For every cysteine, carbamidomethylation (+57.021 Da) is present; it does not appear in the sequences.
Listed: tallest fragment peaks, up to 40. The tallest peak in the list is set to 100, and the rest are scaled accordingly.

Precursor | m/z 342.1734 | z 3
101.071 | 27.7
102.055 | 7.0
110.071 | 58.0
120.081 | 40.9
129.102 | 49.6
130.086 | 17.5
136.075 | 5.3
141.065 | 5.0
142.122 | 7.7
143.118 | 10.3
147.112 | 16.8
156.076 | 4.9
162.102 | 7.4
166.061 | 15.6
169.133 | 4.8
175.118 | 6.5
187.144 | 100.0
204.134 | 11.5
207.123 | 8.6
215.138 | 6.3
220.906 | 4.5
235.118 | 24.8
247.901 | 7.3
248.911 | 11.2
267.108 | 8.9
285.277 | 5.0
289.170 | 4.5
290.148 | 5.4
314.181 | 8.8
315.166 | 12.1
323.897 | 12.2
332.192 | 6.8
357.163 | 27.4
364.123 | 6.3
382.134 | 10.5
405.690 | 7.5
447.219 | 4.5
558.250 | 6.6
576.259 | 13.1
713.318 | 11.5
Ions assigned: 187.14 [a2]; 110.07 [imm(H)]; 129.10 [y1-H2O]; 101.07 [imm(Q)]; 357.16 [y6²⁺]; 235.12 [int(PH)]; 130.09 [y1-NH3]; 147.11 [y1]; 576.26 [y5]; 315.17 [y3-NH3]; 713.32 [y6]; 204.13 [y2]; 382.13 [int(HED)]; 267.11 [int(HE)]; 314.18 [y3-H2O]; 207.12 [int(PH-CO)]; 405.69 [y7²⁺]; 102.06 [imm(E)]; 332.19 [y3]; 558.25 [y5-H2O]; 215.14 [b2]; 364.12 [int(HED-H2O)]; 447.22 [y4]
Interpretation: TLPHEDQGK
Match confidence: 0.99
Modifications: none
Calculated monoisotopic mass: 1023.4985 Da
Precursor mass error: -0.1 ppm
Intensity explained: 74%
Cleavages seen: 7 of 8
Termini: one end was not made by the enzyme
Stretches of unproven order: T1-L2

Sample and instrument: Material from Rattus norvegicus was analysed. Proteins were subjected to digestion with trypsin.